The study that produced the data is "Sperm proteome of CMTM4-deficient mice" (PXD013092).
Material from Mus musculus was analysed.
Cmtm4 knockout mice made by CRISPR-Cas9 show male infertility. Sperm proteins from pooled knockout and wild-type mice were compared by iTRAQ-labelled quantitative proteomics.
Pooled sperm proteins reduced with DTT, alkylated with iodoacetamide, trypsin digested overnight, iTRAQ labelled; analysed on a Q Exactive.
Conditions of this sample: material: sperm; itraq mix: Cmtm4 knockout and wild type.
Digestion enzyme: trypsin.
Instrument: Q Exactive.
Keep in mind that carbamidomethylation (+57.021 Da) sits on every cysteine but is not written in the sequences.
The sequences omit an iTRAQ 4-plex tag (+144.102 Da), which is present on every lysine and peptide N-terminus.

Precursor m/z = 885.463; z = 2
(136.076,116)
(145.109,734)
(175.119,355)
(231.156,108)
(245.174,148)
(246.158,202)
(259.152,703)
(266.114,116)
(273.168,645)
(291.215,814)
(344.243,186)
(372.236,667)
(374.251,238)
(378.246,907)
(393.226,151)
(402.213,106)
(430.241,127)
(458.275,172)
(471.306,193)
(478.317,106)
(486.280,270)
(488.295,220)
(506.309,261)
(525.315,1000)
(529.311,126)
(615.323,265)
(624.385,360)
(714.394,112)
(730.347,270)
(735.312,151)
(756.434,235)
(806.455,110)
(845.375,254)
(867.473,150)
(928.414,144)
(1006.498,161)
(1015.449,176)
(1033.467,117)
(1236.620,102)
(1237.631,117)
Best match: NLNEDDTSLVFSK (confidence 0.99)
Mods: only the fixed ones
Molecular formula: C71[13C]6H124N18[15N]2O27
Monoisotopic mass: 1768.9087 Da
Matched intensity: 61%
Protein: Neurolysin, mitochondrial (Nln, Q91YP2)
Neutral mass: 1768.911 Da
Residues the ladder does not order: T7-S8
Explained peaks:
y3	525.315
y2	378.246
y1	291.215
cleaved tag	145.109
b1	259.152
b2	372.236
y4	624.385
b3	486.280
b5	730.347
b4	615.323
b6	845.375
a2	344.243
b8-H2O	1015.449
b7-H2O	928.414
b8	1033.467
a1	231.156